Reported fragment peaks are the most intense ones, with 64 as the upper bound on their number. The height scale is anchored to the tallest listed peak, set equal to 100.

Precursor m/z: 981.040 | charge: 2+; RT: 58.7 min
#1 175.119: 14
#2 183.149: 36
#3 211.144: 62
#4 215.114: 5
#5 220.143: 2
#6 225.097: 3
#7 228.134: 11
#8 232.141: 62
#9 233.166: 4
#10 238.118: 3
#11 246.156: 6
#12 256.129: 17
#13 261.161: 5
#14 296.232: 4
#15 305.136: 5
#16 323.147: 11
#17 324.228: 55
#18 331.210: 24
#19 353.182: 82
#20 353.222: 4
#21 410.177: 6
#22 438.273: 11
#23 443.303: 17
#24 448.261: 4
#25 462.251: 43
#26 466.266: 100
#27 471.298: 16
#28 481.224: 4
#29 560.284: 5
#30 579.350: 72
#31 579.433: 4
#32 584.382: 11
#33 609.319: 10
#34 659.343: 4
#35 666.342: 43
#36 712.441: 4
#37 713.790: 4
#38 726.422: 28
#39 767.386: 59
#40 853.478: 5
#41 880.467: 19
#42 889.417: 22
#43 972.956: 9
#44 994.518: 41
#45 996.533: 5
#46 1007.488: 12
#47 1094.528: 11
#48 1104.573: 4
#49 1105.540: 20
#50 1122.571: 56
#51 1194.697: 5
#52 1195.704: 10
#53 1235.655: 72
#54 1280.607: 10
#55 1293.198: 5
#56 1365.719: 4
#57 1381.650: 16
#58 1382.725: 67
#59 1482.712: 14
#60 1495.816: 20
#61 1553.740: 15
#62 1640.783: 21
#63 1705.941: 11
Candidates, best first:
1. (fo)-NIPLLFLQNITGFMVGR (strong)
Chemical formula: C91H145N23O23S | Theoretical neutral mass: 1960.0604 Da | Bond coverage: 15 of 16 | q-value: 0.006 | Taxon: Homo sapiens
Ion assignments: 175.119 y_1; 232.141 y_2; 331.210 y_3; 462.251 y_4; 609.319 y_5; 666.342 y_6; 767.386 y_7; 880.467 y_8; 994.518 y_9; 1122.571 y_10; 1235.655 y_11; 1382.725 y_12; 1495.816 y_13; 1705.941 y_15; 853.478 y_15²⁺; 256.129 b_2; 353.182 b_3; 466.266 b_4; 579.350 b_5; 726.422 b_6; 1194.697 b_10; 215.114 y_2-NH3; 1104.573 y_10-H2O; 1105.540 y_10-NH3; 238.118 b_2-H2O; 448.261 b_4-H2O; 228.134 a_2; 438.273 a_4; 183.149 int IP-CO; 211.144 int IP; 233.166 int LF-CO; 261.161 int LF; 324.228 int IPL; 471.298 int PLLF; 584.382 int PLLFL; 712.441 int PLLFLQ

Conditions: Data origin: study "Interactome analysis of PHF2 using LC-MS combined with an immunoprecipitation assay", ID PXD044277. The biological source of the sample is Homo sapiens. Conditions of this sample: strain: HepG2; material: cells; genotype: overexpression of Flag/SBP-tagged PHF2; extract: streptavidin affinity pull-down; treatment: bait: Flag/SBP-PHF2. Digestion enzyme: trypsin. Setup: Q Exactive, HCD.